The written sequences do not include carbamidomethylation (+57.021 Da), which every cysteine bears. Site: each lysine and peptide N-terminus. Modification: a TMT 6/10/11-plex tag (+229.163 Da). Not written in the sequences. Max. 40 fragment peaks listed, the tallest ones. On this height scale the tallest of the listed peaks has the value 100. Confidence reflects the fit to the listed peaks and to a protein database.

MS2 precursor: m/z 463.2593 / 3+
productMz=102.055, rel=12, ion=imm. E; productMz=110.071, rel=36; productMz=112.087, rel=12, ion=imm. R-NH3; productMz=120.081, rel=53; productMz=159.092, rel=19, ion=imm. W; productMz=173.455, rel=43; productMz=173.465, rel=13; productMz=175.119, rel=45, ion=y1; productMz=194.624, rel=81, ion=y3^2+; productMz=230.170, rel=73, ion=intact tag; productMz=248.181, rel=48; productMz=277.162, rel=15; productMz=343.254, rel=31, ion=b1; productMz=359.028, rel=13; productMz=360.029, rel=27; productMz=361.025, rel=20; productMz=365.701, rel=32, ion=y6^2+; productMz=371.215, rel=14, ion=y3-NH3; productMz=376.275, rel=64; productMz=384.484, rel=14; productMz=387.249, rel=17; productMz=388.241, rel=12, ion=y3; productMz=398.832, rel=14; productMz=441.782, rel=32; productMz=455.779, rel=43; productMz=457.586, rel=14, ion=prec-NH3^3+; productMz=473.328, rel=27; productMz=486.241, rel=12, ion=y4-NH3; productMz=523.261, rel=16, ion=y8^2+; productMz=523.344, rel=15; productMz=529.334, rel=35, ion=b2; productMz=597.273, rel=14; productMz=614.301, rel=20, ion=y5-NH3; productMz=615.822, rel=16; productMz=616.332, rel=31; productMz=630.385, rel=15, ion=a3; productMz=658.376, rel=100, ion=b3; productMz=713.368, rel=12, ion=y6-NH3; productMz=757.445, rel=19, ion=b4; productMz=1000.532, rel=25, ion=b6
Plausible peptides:
* LWEVQDGRR (99%)
Mods: only the fixed ones
Theoretical neutral mass: 1386.7571 Da
Precursor mass error: -0.7 ppm
Cleavages seen: 6 of 8
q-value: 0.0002
Taxon: Homo sapiens

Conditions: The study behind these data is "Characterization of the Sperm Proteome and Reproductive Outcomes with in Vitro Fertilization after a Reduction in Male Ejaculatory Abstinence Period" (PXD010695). The sample material stems from Homo sapiens. Conditions of this sample: material: sperm from semen; clinical group: normal. The digest was prepared with trypsin. The mass spectrometer used was Orbitrap Fusion, with HCD as the fragmentation method.